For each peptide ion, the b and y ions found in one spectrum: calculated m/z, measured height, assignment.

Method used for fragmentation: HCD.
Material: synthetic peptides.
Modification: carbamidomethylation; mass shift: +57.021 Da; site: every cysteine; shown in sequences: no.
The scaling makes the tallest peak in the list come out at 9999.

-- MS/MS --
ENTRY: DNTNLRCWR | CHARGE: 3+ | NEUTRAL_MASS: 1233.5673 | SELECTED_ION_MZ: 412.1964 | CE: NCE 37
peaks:
  175.119;9999 "y1"
  230.077;900 "b2"
  339.169;3701 "y4 2+"
  361.198;3401 "y2"
  395.711;7201 "y5 2+"
  452.732;4099 "y6 2+"
  503.256;5097 "y7 2+"
  521.229;8998 "y3"
  560.277;600 "y8 2+"

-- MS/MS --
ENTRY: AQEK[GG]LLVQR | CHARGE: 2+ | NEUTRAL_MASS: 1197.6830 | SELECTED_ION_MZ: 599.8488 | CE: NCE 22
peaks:
  175.119;3601 "y1"
  200.103;6298 "b2"
  303.178;7797 "y2"
  329.146;3000 "b3"
  402.246;8500 "y3"
  500.301;6699 "y7 2+"
  515.330;6498 "y4"
  564.330;2400 "y8 2+"
  628.414;5800 "y5"
  684.367;5297 "b5"
  797.452;6298 "b6"
  870.552;5000 "y6"
  896.520;5497 "b7"
  999.595;9999 "y7"
  1024.579;3000 "b8"

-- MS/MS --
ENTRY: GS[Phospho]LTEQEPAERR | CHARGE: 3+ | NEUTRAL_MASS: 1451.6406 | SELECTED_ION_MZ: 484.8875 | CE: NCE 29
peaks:
  166.114;400 "y2 2+"
  175.119;300 "y1"
  314.680;1600 "y5 2+"
  331.220;200 "y2"
  379.201;300 "y6 2+"
  443.230;1700 "y7 2+"
  507.752;2500 "y8 2+"
  558.276;9999 "y9 2+"
  614.818;500 "y10 2+"
  628.353;300 "y5"
  757.395;100 "y6"

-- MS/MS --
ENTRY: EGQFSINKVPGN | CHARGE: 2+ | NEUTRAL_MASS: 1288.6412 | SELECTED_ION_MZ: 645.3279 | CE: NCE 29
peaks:
  133.061;600 "y1"
  187.071;100 "b2"
  190.082;500 "y2"
  287.135;9999 "y3"
  315.130;1400 "b3"
  386.203;400 "y4"
  462.198;200 "b4"
  514.298;100 "y5"
  549.230;200 "b5"
  628.341;800 "y6"
  662.314;300 "b6"
  741.425;400 "y7"
  828.457;700 "y8"
  904.452;600 "b8"
  975.526;1000 "y9"
  1003.521;3601 "b9"

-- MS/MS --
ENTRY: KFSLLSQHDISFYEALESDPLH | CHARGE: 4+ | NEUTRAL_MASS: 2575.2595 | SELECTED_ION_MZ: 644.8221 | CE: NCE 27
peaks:
  156.077;6943 "y1"
  269.161;555 "y2"
  349.161;278 "y6 2+"
  366.214;4443 "y3"
  405.703;555 "y7 2+"
  481.241;1666 "y4"
  528.777;555 "b9 2+"
  565.951;833 "b14 3+"
  568.273;6386 "y5"
  585.319;1111 "b10 2+"
  589.630;833 "b15 3+"
  627.324;833 "b16 3+"
  628.835;1944 "b11 2+"
  697.315;8056 "y6"
  702.370;6113 "b12 2+"
  783.901;4443 "b13 2+"
  810.399;3332 "y7"
  848.422;9999 "b14 2+"
  881.436;1944 "y8"
  883.941;9999 "b15 2+"
  940.483;1389 "b16 2+"
  1010.479;278 "y9"

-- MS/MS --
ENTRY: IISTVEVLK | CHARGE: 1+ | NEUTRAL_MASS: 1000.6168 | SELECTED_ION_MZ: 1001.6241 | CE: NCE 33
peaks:
  147.113;4631 "y1"
  227.175;9892 "b2"
  260.197;5580 "y2"
  314.207;3264 "b3"
  359.265;5473 "y3"
  415.255;2106 "b4"
  488.308;9999 "y4"
  514.324;4841 "b5"
  587.376;3684 "y5"
  643.366;8842 "b6"
  688.424;1578 "y6"
  742.435;4526 "b7"
  775.456;4421 "y7"

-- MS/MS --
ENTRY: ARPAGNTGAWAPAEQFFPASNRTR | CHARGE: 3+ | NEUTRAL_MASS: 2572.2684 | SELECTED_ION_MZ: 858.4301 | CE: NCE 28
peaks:
  228.146;5000 "b2"
  612.318;2500 "y10 2+"
  796.406;2500 "b9"
  1053.522;5000 "b11"
  1173.572;9999 "y22 2+"

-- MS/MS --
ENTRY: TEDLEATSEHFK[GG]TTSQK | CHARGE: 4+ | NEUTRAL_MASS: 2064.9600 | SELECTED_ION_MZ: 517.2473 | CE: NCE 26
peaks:
  147.113;900 "y1"
  231.098;2600 "b2"
  282.653;200 "y5 2+"
  346.124;2400 "b3"
  362.203;600 "y3"
  436.218;400 "y10 3+"
  459.209;2199 "b4"
  463.251;300 "y4"
  469.900;1500 "y11 3+"
  493.579;500 "y12 3+"
  545.786;1000 "y8 2+"
  564.299;1200 "y5"
  588.251;2700 "b5"
  610.307;1800 "y9 2+"
  612.630;600 "y15 3+"
  653.823;9999 "y10 2+"
  659.288;1200 "b6"
  704.347;8398 "y11 2+"
  739.865;5497 "y12 2+"
  804.387;2199 "y13 2+"
  806.437;400 "y6"
  953.505;300 "y7"

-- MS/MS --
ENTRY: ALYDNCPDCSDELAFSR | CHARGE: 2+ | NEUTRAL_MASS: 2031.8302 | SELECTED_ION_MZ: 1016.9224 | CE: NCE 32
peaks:
  175.119;1100 "y1"
  185.128;1100 "b2"
  262.151;700 "y2"
  409.219;1500 "y3"
  463.219;400 "b4"
  480.257;1300 "y4"
  577.262;900 "b5"
  593.341;600 "y5"
  648.780;1600 "y11 2+"
  722.383;1200 "y6"
  728.795;700 "y12 2+"
  737.292;1200 "b6"
  837.410;400 "y7"
  924.442;1500 "y8"
  1084.473;2400 "y9"
  1199.500;1300 "y10"
  1296.552;9999 "y11"
  1456.583;900 "y12"
  1570.626;500 "y13"
  1685.653;700 "y14"

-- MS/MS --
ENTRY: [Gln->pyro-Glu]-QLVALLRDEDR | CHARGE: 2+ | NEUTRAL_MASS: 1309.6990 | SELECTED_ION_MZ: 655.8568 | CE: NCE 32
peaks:
  175.119;5497 "y1"
  225.123;500 "b2"
  324.192;9999 "b3"
  395.229;7900 "b4"
  402.204;1600 "y6 2+"
  458.746;1700 "y7 2+"
  494.265;3501 "y8 2+"
  508.313;1200 "b5"
  543.799;1600 "y9 2+"
  803.401;1400 "y6"
  916.485;700 "y7"
  987.522;700 "y8"
  1136.595;1200 "b10"

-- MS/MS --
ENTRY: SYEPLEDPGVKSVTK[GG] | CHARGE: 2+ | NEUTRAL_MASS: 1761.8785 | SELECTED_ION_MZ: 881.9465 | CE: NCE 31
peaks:
  251.103;3300 "b2"
  261.156;2099 "y1"
  362.203;3401 "y2"
  380.145;1100 "b3"
  477.198;700 "b4"
  548.304;500 "y4"
  676.399;1700 "y5"
  692.378;4799 "y12 2+"
  719.325;300 "b6"
  756.899;400 "y13 2+"
  832.489;400 "y7"
  834.352;300 "b7"
  929.541;9999 "y8"
  1044.568;1899 "y9"
  1173.611;1400 "y10"
  1286.695;300 "y11"
  1383.748;1999 "y12"

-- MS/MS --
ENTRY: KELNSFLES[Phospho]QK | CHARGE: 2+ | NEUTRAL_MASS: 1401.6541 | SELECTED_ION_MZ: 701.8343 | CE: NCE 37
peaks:
  147.113;8258 "y1"
  258.145;9999 "b2"
  275.171;2609 "y2"
  371.229;6088 "b3"
  442.170;1739 "y3"
  485.272;870 "b4"
  572.304;2173 "b5"
  573.266;1304 "y9 2+"
  719.372;3479 "b6"
  831.365;435 "y6"
  832.456;5217 "b7"
  918.397;1739 "y7"
  961.499;2173 "b8"

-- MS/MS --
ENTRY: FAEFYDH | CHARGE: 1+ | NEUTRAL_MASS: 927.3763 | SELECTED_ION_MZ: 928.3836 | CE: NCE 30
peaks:
  156.077;9901 "y1"
  219.113;4899 "b2"
  271.104;7797 "y2"
  348.155;9999 "b3"
  434.167;5297 "y3"
  495.224;1800 "b4"
  581.235;3100 "y4"
  710.278;1100 "y5"

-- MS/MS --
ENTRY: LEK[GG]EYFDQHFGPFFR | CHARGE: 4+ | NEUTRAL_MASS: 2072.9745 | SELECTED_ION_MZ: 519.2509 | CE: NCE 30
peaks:
  175.119;800 "y1"
  243.134;2900 "b2"
  283.658;700 "y4 2+"
  307.661;400 "b4 2+"
  322.187;900 "y2"
  385.703;100 "y6 2+"
  389.193;300 "b5 2+"
  433.209;600 "y10 3+"
  454.232;3701 "y7 2+"
  469.256;1000 "y3"
  485.272;600 "b3"
  487.563;200 "y11 3+"
  518.262;2199 "y8 2+"
  566.309;1899 "y4"
  575.775;7499 "y9 2+"
  611.290;1700 "y13 3+"
  614.314;1200 "b4"
  623.330;6098 "y5"
  649.309;9999 "y10 2+"
  654.304;1700 "y14 3+"
  730.841;3701 "y11 2+"
  754.844;300 "b11 2+"
  770.398;5600 "y6"
  777.378;1000 "b5"
  795.362;1600 "y12 2+"
  907.457;1500 "y7"
  924.446;200 "b6"
  1150.543;200 "y9"